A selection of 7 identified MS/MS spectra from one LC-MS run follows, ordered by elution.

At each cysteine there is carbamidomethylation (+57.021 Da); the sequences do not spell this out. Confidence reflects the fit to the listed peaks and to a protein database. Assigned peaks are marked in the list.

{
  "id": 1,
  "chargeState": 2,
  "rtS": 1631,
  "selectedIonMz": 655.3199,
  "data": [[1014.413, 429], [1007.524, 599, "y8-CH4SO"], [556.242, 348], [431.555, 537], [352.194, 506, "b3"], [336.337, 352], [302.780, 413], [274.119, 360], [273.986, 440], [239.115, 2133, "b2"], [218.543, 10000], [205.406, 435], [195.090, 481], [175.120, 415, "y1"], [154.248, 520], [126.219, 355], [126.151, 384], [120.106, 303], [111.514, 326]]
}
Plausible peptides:
1) THIEIEQHM[+15.9949]R (90%)

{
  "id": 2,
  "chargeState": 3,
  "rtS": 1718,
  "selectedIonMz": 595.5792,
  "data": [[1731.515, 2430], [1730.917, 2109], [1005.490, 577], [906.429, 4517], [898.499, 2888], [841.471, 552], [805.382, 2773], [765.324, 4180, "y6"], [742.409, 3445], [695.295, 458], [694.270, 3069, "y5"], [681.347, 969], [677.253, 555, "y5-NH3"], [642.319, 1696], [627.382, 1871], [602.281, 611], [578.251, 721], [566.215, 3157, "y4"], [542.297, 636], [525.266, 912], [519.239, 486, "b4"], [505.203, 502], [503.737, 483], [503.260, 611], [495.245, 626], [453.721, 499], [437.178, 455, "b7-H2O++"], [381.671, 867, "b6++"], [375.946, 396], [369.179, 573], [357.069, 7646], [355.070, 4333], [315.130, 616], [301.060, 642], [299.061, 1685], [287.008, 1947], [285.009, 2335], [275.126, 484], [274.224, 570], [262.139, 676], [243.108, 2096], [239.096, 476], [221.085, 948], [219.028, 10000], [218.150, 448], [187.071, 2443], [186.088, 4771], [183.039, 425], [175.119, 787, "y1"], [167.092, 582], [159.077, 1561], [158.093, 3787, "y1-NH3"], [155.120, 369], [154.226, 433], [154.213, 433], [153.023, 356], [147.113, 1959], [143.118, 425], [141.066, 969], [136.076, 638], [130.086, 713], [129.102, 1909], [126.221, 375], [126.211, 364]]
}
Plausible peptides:
1) FPHHENEEAQCCAR (90%)

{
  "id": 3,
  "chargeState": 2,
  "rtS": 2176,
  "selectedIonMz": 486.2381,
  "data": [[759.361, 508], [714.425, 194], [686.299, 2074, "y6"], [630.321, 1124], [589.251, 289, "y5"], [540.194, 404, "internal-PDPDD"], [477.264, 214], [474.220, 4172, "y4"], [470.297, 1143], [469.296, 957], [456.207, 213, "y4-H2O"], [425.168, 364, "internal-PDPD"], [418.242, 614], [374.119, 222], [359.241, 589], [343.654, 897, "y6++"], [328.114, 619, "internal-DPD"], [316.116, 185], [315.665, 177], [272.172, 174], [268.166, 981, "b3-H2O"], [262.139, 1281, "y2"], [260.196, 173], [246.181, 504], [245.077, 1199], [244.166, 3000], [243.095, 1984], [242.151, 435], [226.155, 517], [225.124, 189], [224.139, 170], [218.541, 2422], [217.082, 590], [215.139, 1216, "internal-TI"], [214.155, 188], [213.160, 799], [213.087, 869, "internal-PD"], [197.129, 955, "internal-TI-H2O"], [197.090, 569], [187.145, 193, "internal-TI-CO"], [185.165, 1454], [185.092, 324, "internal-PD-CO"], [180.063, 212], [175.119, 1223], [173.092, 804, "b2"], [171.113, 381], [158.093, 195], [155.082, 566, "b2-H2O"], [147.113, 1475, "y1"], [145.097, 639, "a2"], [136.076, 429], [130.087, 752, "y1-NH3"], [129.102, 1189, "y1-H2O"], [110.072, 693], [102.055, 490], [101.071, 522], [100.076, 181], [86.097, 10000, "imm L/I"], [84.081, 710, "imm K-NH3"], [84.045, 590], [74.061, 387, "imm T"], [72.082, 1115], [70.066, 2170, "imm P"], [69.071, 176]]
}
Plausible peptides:
1) ATIPDPDDK (99%)

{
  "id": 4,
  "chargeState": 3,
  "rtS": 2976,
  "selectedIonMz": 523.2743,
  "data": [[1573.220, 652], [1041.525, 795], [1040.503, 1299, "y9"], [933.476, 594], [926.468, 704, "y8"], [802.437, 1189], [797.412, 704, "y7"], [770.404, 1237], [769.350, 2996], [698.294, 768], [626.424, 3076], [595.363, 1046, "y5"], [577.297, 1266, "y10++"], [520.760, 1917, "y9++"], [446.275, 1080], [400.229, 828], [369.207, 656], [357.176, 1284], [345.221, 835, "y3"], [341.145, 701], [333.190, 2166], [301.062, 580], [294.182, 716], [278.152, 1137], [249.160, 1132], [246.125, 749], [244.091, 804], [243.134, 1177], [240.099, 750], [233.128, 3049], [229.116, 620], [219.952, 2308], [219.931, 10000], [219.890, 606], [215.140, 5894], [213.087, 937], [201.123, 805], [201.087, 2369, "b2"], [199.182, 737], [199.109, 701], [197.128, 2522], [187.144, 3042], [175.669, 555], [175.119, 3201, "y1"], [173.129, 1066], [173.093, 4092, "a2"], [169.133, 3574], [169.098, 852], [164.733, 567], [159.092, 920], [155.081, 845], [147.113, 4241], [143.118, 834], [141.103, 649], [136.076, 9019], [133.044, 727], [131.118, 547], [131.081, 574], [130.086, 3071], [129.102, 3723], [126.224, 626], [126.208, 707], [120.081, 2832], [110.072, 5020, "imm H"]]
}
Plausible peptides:
1) AETLLNESDHIAVR (99%)

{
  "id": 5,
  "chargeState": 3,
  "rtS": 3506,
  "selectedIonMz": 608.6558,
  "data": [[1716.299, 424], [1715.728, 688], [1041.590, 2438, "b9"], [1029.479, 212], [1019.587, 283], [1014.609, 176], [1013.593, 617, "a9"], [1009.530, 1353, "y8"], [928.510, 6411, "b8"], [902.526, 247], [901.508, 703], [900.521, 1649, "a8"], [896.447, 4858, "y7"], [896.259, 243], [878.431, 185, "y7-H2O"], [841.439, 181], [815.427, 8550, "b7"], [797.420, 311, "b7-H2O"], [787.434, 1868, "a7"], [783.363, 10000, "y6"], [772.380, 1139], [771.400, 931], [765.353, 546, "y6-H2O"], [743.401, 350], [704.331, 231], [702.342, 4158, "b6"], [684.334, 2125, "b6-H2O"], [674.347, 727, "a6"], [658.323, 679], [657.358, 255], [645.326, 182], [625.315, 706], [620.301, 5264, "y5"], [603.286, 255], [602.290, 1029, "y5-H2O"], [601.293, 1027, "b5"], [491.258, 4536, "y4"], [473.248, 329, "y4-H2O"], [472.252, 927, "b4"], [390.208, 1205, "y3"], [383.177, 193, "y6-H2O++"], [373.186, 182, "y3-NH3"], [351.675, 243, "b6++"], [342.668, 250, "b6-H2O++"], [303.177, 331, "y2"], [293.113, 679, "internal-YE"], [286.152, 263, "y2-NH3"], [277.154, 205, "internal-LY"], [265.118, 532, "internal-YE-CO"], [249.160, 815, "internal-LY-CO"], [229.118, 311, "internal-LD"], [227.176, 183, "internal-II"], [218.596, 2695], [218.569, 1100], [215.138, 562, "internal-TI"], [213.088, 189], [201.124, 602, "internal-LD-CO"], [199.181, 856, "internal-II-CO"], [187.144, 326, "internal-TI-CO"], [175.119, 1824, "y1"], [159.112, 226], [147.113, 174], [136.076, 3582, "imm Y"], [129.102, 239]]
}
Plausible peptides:
1) SRLDETIILYETSQR (99%)

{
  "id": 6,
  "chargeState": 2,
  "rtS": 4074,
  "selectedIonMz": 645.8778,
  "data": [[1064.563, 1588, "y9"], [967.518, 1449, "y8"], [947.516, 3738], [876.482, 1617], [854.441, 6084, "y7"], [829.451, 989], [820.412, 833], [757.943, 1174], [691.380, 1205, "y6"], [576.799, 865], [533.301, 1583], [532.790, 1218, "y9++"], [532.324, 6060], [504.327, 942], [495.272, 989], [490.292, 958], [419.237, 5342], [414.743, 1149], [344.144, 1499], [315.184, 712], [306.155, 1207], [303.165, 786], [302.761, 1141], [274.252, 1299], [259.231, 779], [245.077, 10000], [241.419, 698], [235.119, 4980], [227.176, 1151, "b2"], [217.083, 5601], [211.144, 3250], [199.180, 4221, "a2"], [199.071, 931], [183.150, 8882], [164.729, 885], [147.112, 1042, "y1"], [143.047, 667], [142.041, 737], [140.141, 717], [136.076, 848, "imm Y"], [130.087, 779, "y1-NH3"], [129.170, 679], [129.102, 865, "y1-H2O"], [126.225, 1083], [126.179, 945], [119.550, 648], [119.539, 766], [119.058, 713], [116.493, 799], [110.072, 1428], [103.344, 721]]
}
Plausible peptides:
1) LLPLYASCLLK (99%)

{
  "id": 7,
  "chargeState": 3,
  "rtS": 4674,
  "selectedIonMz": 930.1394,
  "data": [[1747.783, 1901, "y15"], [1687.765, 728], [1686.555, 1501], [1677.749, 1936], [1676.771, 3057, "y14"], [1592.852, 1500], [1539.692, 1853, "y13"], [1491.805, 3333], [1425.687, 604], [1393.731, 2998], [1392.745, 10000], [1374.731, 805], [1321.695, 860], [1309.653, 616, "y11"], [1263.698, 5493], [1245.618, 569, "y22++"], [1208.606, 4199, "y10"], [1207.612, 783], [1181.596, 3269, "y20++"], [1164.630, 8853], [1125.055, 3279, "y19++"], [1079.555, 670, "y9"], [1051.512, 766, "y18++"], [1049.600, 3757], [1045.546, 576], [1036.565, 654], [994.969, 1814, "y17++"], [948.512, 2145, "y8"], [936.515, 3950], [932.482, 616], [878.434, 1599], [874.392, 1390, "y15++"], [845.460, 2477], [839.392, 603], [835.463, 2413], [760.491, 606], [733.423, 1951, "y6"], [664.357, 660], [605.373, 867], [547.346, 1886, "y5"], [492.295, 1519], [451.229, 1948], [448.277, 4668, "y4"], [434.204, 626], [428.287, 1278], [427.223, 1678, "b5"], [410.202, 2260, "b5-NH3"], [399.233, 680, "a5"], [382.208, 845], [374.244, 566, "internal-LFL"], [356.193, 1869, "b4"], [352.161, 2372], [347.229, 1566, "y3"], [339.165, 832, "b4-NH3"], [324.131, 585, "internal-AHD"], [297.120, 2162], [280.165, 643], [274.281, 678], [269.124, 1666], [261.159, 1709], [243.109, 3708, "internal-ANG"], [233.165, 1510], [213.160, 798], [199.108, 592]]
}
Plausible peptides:
1) LANGALFLLQAHDDTEMSQWVTSLK (99%)
Likely interfering peptide: GNPTVEVDLTTELGLFR, 2+, precursor 930.99. Ions: b3 269.124, y4 492.295, y5 605.373, y7 835.463, y8 936.515, y9 1049.600, y10 1164.630, y11 1263.698, y13 1491.805, y14 1592.852

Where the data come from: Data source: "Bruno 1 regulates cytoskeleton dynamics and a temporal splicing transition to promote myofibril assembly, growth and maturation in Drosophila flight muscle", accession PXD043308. Sample organism: Drosophila melanogaster. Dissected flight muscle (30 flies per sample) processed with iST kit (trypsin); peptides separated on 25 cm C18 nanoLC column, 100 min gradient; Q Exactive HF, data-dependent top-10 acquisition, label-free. Experimental condition: material: flight muscle. The protease here was trypsin. Instrument: Q Exactive HF, HCD.